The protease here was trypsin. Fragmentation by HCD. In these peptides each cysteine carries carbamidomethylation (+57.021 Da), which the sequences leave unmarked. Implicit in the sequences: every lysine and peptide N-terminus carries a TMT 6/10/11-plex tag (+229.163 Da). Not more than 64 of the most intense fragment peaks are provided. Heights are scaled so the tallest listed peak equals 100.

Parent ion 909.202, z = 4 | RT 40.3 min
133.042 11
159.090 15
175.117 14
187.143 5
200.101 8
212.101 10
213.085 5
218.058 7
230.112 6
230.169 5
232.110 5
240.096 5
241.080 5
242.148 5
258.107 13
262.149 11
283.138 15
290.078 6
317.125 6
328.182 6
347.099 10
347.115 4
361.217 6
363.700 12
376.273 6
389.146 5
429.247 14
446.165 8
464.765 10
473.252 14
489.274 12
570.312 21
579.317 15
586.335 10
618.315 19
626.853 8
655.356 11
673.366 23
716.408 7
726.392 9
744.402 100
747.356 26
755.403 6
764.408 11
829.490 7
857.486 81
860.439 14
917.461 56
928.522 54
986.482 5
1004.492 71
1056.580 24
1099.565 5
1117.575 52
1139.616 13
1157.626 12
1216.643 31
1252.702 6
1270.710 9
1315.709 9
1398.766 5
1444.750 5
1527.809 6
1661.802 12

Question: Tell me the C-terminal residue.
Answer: R, that is, arginine.

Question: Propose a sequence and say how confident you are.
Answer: QDLSAIAQTLQEWCVGCEVVLSGIEEQVSR
Certainty: near certain

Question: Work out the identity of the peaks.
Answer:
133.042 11 imm. C(cam)
159.090 15 imm. W
175.117 14 y1
187.143 5 none
200.101 8 internal AQ
212.101 10 internal QT-H2O
213.085 5 none
218.058 7 internal GC
230.112 6 internal QT
230.169 5 intact tag
232.110 5 none
240.096 5 internal QE-H2O
241.080 5 none
242.148 5 internal LQ
258.107 13 internal QE
262.149 11 y2
283.138 15 none
290.078 6 internal CE
317.125 6 internal CVG
328.182 6 internal EVV
347.099 10 internal GCE
347.115 4 internal WC
361.217 6 y3
363.700 12 none
376.273 6 none
389.146 5 internal CEV
429.247 14 none
446.165 8 internal VGCE
464.765 10 none
473.252 14 b2
489.274 12 y4
570.312 21 none
579.317 15 none
586.335 10 b3
618.315 19 y5
626.853 8 none
655.356 11 b4-H2O
673.366 23 b4
716.408 7 a5
726.392 9 b5-H2O
744.402 100 b5
747.356 26 y6
755.403 6 none
764.408 11 none
829.490 7 a6
857.486 81 b6
860.439 14 y7
917.461 56 y8
928.522 54 b7
986.482 5 y9-H2O
1004.492 71 y9
1056.580 24 b8
1099.565 5 y10-H2O
1117.575 52 y10
1139.616 13 b9-H2O
1157.626 12 b9
1216.643 31 y11
1252.702 6 b10-H2O
1270.710 9 b10
1315.709 9 y12
1398.766 5 b11
1444.750 5 y13
1527.809 6 b12
1661.802 12 y15

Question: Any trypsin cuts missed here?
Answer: Zero.